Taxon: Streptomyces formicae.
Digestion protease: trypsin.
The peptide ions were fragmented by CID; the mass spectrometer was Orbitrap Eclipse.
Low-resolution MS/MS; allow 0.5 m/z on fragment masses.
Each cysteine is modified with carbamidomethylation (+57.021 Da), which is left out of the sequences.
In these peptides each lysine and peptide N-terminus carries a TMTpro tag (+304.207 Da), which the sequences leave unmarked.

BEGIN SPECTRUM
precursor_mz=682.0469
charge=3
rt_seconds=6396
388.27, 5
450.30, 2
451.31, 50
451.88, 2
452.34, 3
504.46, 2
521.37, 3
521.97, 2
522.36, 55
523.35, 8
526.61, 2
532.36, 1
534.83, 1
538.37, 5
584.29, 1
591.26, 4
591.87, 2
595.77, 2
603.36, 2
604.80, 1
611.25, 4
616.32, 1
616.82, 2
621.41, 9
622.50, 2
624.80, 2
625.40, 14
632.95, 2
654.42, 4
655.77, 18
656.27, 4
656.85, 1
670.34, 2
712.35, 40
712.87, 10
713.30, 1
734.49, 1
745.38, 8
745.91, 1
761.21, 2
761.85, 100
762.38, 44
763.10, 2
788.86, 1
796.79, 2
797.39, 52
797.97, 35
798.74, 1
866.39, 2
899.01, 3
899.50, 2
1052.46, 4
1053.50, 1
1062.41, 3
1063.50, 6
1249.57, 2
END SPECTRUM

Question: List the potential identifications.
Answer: DVFEAWEELVAK
Conf.: 99%
Not ruled out: none

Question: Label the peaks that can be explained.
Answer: 451.31 [y(1)], 522.36 [y(2)], 523.35 [y(2) iso1], 591.26 [b(7)^2+], 621.41 [y(3)], 622.50 [y(3) iso1], 625.40 [y(8)^2+], 655.77 [b(8)^2+], 712.35 [b(9)^2+], 761.85 [b(10)^2+], 797.39 [b(11)^2+], 1052.46 [b(6)], 1053.50 [b(6) iso1], 1249.57 [y(8)]

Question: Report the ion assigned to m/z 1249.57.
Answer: The m/z 1249.57 peak is y(8), meaning the last 8 residues (AWEELVAK), charge 1+.

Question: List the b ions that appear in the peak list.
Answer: b6, b7, b8, b9, b10 and b11.